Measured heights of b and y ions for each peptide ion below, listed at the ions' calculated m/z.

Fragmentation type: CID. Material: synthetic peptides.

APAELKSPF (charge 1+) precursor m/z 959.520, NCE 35
350.171 3 y(3)+
369.177 9 b(4)+
478.266 7 y(4)+
482.261 45 b(5)+
591.350 6 y(5)+
610.356 63 b(6)+
697.388 100 b(7)+
720.393 5 y(6)+
791.430 3 y(7)+
794.441 10 b(8)+

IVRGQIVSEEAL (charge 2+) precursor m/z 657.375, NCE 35
203.139 2 y(2)+
213.160 1 b(2)+
332.182 3 y(3)+
369.261 5 b(3)+
427.266 2 b(8)++
461.224 2 y(4)+
491.788 4 b(9)++
548.256 20 y(5)+
551.299 3 y(10)++
554.341 8 b(5)+
556.309 50 b(10)++
591.828 100 b(11)++
600.833 3 y(11)++
647.325 9 y(6)+
667.425 18 b(6)+
760.409 3 y(7)+
766.493 63 b(7)+
853.525 12 b(8)+
945.489 3 y(9)+
982.568 13 b(9)+
1101.590 3 y(10)+
1111.611 14 b(10)+
1182.648 4 b(11)+

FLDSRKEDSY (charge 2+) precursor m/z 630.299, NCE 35
182.081 3 y(1)+
261.160 17 b(2)+
269.113 13 y(2)+
374.211 1 b(6)++
376.187 15 b(3)+
384.140 2 y(3)+
438.732 9 b(7)++
442.709 36 y(7)++
496.246 100 b(8)++
500.223 36 y(8)++
513.183 2 y(4)+
539.762 34 b(9)++
556.765 29 y(9)++
619.320 9 b(5)+
641.278 5 y(5)+
747.415 17 b(6)+
797.379 4 y(6)+
876.457 15 b(7)+
884.411 40 y(7)+
991.484 23 b(8)+
999.438 58 y(8)+
1078.516 2 b(9)+
1112.522 3 y(9)+

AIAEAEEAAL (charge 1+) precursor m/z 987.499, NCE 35
456.245 2 b(5)+
585.288 6 b(6)+
714.330 10 b(7)+
785.368 44 b(8)+
803.378 1 y(8)+
856.405 100 b(9)+

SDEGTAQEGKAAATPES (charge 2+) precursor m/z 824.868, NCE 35
332.109 56 b(3)+
433.193 27 y(4)+
504.230 5 y(5)+
561.215 3 b(6)+
575.267 3 y(6)+
646.304 4 y(7)+
659.299 9 b(14)++
689.274 4 b(7)+
707.826 2 b(15)++
723.839 3 y(15)++
772.347 21 b(16)++
774.399 3 y(8)+
831.421 3 y(9)+
960.463 7 y(10)+
1003.433 5 b(10)+
1074.470 7 b(11)+
1088.522 5 y(11)+
1145.507 23 b(12)+
1159.559 3 y(12)+
1216.544 43 b(13)+
1317.592 100 b(14)+

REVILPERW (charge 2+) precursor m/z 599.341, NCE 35
205.097 15 y(1)+
286.151 10 b(2)+
361.198 60 y(2)+
385.219 5 b(3)+
407.235 5 y(6)++
490.241 5 y(3)+
497.296 100 b(8)++
498.303 100 b(4)+
587.294 25 y(4)+
611.388 60 b(5)+
700.378 15 y(5)+
708.440 5 b(6)+
813.462 15 y(6)+
837.483 90 b(7)+
912.530 25 y(7)+
993.584 30 b(8)+
1041.573 25 y(8)+

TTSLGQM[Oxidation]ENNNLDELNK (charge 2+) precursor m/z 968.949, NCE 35
374.240 15 y(3)+
403.219 2 b(4)+
503.282 23 y(4)+
588.299 3 b(6)+
601.786 2 y(10)++
618.309 42 y(5)+
731.393 16 y(6)+
735.334 5 b(7)+
739.333 4 y(12)++
767.844 21 y(13)++
824.386 42 y(14)++
845.436 27 y(7)+
864.377 15 b(8)+
867.902 100 y(15)++
918.426 4 y(16)++
959.479 39 y(8)+
978.420 2 b(9)+
1073.522 29 y(9)+
1092.463 6 b(10)+
1202.565 26 y(10)+
1206.505 6 b(11)+
1319.590 16 b(12)+
1349.600 30 y(11)+
1434.617 20 b(13)+
1477.659 6 y(12)+
1534.680 34 y(13)+
1563.659 10 b(14)+
1647.764 2 y(14)+
1676.743 9 b(15)+
1734.796 2 y(15)+
1790.786 8 b(16)+

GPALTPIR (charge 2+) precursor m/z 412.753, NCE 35
155.081 13 b(2)+
175.119 2 y(1)+
226.119 19 b(3)+
339.203 43 b(4)+
384.242 7 y(7)++
385.256 50 y(3)+
440.250 22 b(5)+
486.303 100 y(4)+
599.388 33 y(5)+
650.387 2 b(7)+
670.425 26 y(6)+

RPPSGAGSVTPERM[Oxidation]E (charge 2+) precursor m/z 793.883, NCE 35
254.161 15 b(2)+
451.197 22 y(3)+
495.267 2 b(5)+
566.305 5 b(6)+
568.788 2 b(12)++
623.326 5 b(7)+
646.839 100 b(13)++
667.306 5 y(13)++
677.292 8 y(5)+
710.358 15 b(8)+
715.833 40 y(14)++
720.357 48 b(14)++
778.340 2 y(6)+
809.426 12 b(9)+
910.474 65 b(10)+
964.440 2 y(8)+
1092.499 5 y(10)+
1136.569 65 b(12)+
1149.521 2 y(11)+
1236.552 2 y(12)+
1292.671 2 b(13)+
1333.605 25 y(13)+
1430.658 18 y(14)+